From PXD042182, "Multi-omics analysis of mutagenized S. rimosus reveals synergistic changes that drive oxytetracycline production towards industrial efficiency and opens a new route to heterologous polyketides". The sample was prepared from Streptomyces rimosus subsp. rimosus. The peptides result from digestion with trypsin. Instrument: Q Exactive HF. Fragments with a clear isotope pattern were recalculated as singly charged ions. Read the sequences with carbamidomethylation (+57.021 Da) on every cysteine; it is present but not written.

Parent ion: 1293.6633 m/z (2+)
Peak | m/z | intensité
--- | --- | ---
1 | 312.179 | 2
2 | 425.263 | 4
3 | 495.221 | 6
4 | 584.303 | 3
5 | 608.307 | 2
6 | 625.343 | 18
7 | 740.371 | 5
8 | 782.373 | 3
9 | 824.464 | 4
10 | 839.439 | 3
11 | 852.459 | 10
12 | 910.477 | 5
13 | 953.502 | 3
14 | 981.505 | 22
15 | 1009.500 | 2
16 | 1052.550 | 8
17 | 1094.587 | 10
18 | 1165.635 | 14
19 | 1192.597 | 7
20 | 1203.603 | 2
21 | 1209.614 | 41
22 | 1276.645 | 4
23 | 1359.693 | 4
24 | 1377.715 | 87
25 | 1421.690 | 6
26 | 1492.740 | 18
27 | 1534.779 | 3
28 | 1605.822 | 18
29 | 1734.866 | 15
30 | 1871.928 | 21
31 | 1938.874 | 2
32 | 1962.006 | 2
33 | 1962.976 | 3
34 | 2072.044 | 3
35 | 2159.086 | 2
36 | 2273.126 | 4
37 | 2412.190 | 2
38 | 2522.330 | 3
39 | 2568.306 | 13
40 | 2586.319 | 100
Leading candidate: SLLNSSLHELDPDIAAAVDAELHR
Reliability: 0.99
Modifications: none
Error: +1.4 ppm
Cleavages seen: 18 of 23
Neutral mass: 2585.312 Da
Order taken from the database: S1-L3, S6-L7, P12-D13, A20-E21
Fragment ions: 2586.319 parent | 1377.715 y13 | 1209.614 b11 | 981.505 b9 | 1871.928 y17 | 625.343 y5 | 1605.822 b15 | 1492.740 y14 | 1734.866 y16 | 1165.635 y11 | 852.459 b8 | 1094.587 b10 | 1052.550 y10 | 1192.597 b11-NH3 | 1421.690 b13 | 495.221 internal HELD | 910.477 y8 | 740.371 y6 | 425.263 y3 | 824.464 a8 | 2273.126 y21 | 1359.693 y13-H2O | 953.502 a9 | 2072.044 y19 | 839.439 y7 | 1534.779 b14 | 584.303 b6-H2O | 2159.086 y20 | 312.179 y2 | 2412.190 b23